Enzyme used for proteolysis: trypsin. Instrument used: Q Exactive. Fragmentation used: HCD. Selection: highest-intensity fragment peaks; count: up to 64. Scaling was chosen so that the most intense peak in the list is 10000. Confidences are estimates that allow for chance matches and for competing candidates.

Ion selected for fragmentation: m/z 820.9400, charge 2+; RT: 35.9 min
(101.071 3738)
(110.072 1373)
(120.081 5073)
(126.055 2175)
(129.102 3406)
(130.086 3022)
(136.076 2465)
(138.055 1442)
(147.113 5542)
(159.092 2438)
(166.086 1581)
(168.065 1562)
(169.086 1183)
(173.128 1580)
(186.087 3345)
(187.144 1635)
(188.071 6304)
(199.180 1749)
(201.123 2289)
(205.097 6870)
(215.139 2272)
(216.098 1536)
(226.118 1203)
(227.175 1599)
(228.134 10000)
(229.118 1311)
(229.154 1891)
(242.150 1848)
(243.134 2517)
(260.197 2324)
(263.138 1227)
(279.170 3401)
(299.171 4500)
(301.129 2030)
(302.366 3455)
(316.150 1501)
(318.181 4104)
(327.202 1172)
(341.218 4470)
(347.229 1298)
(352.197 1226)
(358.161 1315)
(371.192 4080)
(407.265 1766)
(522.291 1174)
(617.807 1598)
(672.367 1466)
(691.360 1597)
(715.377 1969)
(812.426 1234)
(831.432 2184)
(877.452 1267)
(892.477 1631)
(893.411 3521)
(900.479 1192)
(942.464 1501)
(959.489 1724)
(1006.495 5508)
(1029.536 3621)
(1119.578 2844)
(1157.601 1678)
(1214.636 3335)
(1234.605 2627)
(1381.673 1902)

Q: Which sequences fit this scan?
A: LEQLQHQLEDFIK (confidence 99%)

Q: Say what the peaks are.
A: y1 147.113, y2 260.197, y3 407.265, y4 522.291, y7 892.477, y8 1029.536, y9 1157.601, b2 243.134, b3 371.192, b7 877.452, b9 1119.578, b10 1234.605, b10^2+ 617.807, b11 1381.673, y1-H2O 129.102, y1-NH3 130.086, y11-NH3^2+ 691.360, a2 215.139, precursor-NH3^2+ 812.426, int LED 358.161, immonium Q 101.071, immonium H 110.072, immonium F 120.081

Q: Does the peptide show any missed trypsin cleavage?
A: There are none.